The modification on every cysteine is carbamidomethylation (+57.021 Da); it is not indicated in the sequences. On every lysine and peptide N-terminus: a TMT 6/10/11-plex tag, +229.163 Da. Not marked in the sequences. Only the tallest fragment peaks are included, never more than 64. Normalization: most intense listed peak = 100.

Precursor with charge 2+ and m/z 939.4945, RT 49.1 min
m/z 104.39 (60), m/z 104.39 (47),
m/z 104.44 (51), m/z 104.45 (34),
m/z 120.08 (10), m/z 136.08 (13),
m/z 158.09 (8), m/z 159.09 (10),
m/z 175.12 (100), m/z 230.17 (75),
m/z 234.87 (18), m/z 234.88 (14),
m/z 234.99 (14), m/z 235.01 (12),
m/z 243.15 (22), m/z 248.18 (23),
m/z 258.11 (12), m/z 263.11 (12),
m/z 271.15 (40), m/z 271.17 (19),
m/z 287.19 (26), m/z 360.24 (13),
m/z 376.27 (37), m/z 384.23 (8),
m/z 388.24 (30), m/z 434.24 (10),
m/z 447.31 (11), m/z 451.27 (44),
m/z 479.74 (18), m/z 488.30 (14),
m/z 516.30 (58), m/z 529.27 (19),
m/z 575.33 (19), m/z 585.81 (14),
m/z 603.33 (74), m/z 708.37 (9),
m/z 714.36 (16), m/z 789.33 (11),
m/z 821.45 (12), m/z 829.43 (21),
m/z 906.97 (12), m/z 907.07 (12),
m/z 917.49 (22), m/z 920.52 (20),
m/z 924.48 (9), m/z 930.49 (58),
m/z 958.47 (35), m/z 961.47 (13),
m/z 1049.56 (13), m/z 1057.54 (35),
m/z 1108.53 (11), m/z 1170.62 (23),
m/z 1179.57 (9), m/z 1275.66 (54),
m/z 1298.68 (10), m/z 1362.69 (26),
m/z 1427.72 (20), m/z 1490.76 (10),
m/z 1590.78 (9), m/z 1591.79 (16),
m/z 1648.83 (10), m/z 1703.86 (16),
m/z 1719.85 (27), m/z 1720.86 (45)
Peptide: GTQSPEEVLQEYLR
Assignment confidence: 99%
Formula: C79[13C]4H133N20[15N]O28
Calculated monoisotopic mass: 1876.9733 Da
Precursor mass error: +0.6 ppm
Matched intensity: 57%
Bond coverage: 12 of 13
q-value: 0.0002
From protein: Ferric uptake regulation protein (DQK91_17445, A0A6P1ZFY4)
Protein's organism: Oceanidesulfovibrio marinus
Peak assignments: immonium Y = 136.08, y1-17 = 158.09, y1 = 175.12, intact tag = 230.17, QE internal = 258.11, y2-17 = 271.17, b1 = 287.19, a2 = 360.24, b2 = 388.24, y3-17 = 434.24, y3 = 451.27, a3 = 488.30, b3 = 516.30, a4 = 575.33, b4 = 603.33, y5 = 708.37, y6 = 821.45, b6 = 829.43, y7 = 920.52, parent-18^2 = 930.49, b7 = 958.47, y8 = 1049.56, b8 = 1057.54, b9 = 1170.62, y10 = 1275.66, b10 = 1298.68, y11 = 1362.69, b11 = 1427.72, y12 = 1490.76, b12 = 1590.78, y13 = 1591.79, b13 = 1703.86

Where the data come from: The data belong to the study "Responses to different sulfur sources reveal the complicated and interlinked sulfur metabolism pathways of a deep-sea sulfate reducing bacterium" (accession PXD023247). The sample comes from Oceanidesulfovibrio marinus. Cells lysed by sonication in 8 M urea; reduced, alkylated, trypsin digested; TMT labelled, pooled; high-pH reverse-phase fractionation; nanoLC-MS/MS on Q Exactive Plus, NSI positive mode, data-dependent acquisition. Recorded for this sample: run type: fraction series; strain: CS1; material: cells. The sample was digested using trypsin. The instrument in this experiment was Q Exactive Plus; ions were fragmented by HCD.